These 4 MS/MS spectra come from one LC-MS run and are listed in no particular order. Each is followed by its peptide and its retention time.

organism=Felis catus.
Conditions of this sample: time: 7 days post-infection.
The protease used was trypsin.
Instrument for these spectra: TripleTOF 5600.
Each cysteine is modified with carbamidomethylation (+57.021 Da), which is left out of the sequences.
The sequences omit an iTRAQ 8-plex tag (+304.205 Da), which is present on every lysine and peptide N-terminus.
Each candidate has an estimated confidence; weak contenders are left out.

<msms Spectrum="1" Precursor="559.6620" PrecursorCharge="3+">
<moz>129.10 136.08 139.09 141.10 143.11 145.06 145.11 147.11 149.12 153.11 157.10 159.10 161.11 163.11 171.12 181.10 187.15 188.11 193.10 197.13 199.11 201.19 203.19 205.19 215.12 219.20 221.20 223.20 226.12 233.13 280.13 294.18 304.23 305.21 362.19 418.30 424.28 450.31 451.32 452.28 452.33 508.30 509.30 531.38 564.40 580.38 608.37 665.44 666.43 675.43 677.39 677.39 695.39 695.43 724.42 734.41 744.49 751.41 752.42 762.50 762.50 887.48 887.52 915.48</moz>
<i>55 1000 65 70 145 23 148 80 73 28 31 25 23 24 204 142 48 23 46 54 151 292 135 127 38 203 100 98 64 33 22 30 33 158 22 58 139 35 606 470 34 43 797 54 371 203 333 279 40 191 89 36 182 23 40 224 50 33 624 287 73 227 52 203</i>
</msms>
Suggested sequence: FGVSGYPTIK (prob. 0.99)
Peak assignments: 509.30 [b2], 752.42 [b5], 451.32 [y1], 452.28 [b1], 564.40 [y2], 608.37 [b3], 665.44 [y3], 734.41 [b5-18], 580.38 [a3], 915.48 [b6], 695.39 [b4], 305.21 [tag ion], 424.28 [a1], 762.50 [y4], 744.49 [y4-18], 677.39 [b4-18]
Retention time: 32.0 min

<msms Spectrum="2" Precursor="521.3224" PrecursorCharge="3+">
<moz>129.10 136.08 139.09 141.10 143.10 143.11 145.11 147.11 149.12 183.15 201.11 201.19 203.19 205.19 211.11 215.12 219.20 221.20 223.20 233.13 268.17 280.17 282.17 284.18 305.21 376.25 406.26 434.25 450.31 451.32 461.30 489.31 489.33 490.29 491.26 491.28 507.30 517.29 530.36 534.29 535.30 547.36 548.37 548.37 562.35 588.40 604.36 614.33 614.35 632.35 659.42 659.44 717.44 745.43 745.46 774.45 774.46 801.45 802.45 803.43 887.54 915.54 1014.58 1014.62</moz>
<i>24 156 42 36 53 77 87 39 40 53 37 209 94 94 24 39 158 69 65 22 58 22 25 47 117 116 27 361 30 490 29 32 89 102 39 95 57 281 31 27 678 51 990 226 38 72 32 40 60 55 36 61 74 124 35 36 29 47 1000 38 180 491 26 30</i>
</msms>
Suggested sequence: ETPIGLVPK (prob. 0.90)
Peak assignments: 802.45 [b5], 535.30 [b2], 915.54 [b6], 451.32 [y1], 434.25 [b1], 517.29 [b2-18], 548.37 [y2], 887.54 [a6], 745.43 [b4], 305.21 [tag ion], 717.44 [a4], 614.35 [b3-18], 507.30 [a2], 632.35 [b3], 604.36 [a3], 530.36 [y2-18], 1014.62 [b7], 774.46 [a5], 406.26 [a1]
Retention time: 29.1 min

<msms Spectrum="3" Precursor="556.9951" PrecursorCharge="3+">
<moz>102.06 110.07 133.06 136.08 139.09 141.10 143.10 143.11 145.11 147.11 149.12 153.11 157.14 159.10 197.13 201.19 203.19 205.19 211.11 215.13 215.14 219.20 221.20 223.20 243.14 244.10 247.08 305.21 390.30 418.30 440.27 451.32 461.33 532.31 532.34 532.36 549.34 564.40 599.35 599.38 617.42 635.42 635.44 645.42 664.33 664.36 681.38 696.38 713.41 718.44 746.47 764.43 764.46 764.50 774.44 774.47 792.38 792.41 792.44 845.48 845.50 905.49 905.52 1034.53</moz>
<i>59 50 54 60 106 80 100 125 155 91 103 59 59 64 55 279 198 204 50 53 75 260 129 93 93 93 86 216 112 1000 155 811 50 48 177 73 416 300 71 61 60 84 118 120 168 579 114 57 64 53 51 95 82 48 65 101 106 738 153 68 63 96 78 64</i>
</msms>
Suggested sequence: LMDQLEALK (prob. 0.99)
Peak assignments: 418.30 [b1], 451.32 [y1], 792.41 [b4], 664.36 [b3], 549.34 [b2], 564.40 [y2], 305.21 [tag ion], 635.44 [y3], 390.30 [a1], 764.43 [a4], 746.47 [y4-18]
Retention time: 45.4 min

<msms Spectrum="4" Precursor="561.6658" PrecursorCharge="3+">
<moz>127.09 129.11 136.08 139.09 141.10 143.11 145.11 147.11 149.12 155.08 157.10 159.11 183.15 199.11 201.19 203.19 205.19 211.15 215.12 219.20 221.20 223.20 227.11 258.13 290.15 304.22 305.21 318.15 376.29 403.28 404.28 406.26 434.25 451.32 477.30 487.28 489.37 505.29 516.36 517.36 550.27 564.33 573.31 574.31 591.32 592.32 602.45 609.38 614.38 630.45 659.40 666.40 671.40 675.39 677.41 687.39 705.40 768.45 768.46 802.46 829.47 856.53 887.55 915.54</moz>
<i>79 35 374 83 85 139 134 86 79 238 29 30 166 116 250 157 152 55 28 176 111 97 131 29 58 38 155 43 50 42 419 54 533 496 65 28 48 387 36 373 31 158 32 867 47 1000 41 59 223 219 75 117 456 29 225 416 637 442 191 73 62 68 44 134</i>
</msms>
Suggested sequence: EASLPLPGYK (prob. 0.99)
Peak assignments: 592.32 [b3], 574.31 [b3-18], 705.40 [b4], 434.25 [b1], 451.32 [y1], 671.40 [y3], 687.39 [b4-18], 505.29 [b2], 677.41 [a4], 614.38 [y2], 768.46 [y4], 564.33 [a3], 305.21 [tag ion], 915.54 [b6], 802.46 [b5], 477.30 [a2], 406.26 [a1], 887.55 [a6], 487.28 [b2-18]
Retention time: 30.6 min